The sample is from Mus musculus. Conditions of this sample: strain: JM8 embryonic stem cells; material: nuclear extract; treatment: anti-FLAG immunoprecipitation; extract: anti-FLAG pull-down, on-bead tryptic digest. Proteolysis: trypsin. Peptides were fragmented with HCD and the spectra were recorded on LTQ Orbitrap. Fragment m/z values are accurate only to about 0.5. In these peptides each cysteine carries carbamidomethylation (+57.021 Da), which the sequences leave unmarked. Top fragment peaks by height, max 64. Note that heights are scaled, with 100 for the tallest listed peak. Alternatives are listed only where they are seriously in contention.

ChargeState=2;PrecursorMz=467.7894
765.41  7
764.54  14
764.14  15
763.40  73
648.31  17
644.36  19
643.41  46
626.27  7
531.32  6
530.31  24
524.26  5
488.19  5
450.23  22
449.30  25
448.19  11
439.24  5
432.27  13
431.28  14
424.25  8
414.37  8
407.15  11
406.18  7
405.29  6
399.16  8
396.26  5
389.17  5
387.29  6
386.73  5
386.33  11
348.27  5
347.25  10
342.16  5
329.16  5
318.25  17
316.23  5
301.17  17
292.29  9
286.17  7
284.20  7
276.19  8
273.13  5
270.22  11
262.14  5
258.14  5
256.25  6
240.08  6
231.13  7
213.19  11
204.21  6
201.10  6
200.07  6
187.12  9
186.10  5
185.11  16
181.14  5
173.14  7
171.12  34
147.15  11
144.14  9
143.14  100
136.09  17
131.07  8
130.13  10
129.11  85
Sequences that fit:
* YKLVINGK (secure, 99%)
Mods: none; Monoisotopic mass: 933.5648 Da; Precursor error: -0.5 ppm; Intensity explained: 30%; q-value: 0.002; Species: Streptococcus sp.; Termini: one end was not made by the enzyme
Fragment matches:
765.41  7 unknown
764.54  14 unknown
764.14  15 unknown
763.40  73 unknown
648.31  17 unknown
644.36  19 y6 M+1
643.41  46 y6
626.27  7 unknown
531.32  6 y5 M+1
530.31  24 y5
524.26  5 unknown
488.19  5 unknown
450.23  22 unknown
449.30  25 unknown
448.19  11 unknown
439.24  5 unknown
432.27  13 unknown
431.28  14 y4
424.25  8 unknown
414.37  8 unknown
407.15  11 unknown
406.18  7 unknown
405.29  6 b3
399.16  8 unknown
396.26  5 unknown
389.17  5 unknown
387.29  6 unknown
386.73  5 unknown
386.33  11 unknown
348.27  5 unknown
347.25  10 unknown
342.16  5 unknown
329.16  5 unknown
318.25  17 y3
316.23  5 unknown
301.17  17 y3-17
292.29  9 b2
286.17  7 unknown
284.20  7 unknown
276.19  8 unknown
273.13  5 unknown
270.22  11 unknown
262.14  5 unknown
258.14  5 unknown
256.25  6 unknown
240.08  6 unknown
231.13  7 unknown
213.19  11 unknown
204.21  6 y2
201.10  6 unknown
200.07  6 unknown
187.12  9 y2-17
186.10  5 unknown
185.11  16 unknown
181.14  5 unknown
173.14  7 unknown
171.12  34 unknown
147.15  11 y1
144.14  9 unknown
143.14  100 unknown
136.09  17 unknown
131.07  8 unknown
130.13  10 unknown
129.11  85 y1-18